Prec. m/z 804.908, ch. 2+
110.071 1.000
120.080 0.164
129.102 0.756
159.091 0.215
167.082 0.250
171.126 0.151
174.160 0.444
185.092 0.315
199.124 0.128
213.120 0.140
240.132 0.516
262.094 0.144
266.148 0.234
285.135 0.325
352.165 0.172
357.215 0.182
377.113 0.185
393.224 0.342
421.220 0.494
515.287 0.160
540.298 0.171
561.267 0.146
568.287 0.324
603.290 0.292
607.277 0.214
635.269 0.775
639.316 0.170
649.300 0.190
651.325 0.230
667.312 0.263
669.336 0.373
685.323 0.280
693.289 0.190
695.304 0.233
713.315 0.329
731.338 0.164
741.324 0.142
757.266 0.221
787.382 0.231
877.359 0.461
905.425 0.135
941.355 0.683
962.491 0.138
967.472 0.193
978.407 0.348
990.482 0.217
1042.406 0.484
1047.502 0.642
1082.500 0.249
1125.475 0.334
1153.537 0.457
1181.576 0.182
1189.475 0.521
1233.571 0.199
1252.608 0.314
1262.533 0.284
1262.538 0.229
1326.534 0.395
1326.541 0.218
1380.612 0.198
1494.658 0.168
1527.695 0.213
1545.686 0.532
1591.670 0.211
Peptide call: GTVVVADTGDFESIAK
Confidence: 0.85
Modifications: none
Calculated mass: 1607.8043 Da
Bond coverage: 4 of 15
Termini: one end was not made by the enzyme
Fragment ions:
ion	m/z
Imm-F	120.080
y1-H2O	129.102
b3-H2O	240.132
b4	357.215
y9	967.472
y10	1082.500
y11	1153.537
y12	1252.608

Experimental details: Proteins were digested with trypsin.